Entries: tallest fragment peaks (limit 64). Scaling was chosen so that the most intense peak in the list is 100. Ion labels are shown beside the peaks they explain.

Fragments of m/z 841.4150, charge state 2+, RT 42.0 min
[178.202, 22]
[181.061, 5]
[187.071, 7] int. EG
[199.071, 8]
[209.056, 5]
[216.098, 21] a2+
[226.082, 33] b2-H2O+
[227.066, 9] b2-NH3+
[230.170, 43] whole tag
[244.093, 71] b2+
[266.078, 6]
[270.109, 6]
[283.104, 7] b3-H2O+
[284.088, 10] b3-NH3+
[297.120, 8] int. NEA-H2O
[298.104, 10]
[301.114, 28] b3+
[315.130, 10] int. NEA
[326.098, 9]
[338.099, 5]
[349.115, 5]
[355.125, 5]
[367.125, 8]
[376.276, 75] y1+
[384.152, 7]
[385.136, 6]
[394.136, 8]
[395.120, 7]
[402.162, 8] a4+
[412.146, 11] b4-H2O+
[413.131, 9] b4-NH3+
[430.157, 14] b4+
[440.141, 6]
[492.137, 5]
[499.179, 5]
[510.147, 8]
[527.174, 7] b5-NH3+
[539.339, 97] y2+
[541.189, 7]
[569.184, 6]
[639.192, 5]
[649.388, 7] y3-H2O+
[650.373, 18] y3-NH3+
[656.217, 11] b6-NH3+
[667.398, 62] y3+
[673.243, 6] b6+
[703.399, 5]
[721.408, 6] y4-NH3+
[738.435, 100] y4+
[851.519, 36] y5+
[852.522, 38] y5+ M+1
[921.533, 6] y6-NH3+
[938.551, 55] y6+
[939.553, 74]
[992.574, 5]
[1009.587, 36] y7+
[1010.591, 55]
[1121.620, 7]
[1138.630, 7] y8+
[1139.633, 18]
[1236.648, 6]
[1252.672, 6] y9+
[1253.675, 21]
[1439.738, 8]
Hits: {"NEGENEASLAQYK[+229.1629]": 0.99}
Modified residues: a TMT 6/10/11-plex tag on K13 | Molecular formula: C68[13C]4H113N18[15N]O27 | Calculated monoisotopic mass: 1680.8158 Da | Mass error: -0.2 ppm | Intensity explained: 70% | Cleavages seen: 11 of 12 | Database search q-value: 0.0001 | Source protein: Small ribosomal subunit protein mS35 (Mrps35, Q8BJZ4) | Location: 298-310 | Species: Mus musculus

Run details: The sample analysed here came from Mus musculus. Sample details: run type: fraction series; material: liver; genotype: Hlcs floxed; time: 24 h fasted; tmt mix: eGFP-injected control and iCre-injected Hlcs liver knockout; fraction: 5. Proteolysis was carried out with trypsin. For these measurements the instrument was Orbitrap Fusion Lumos and fragmentation was done by HCD.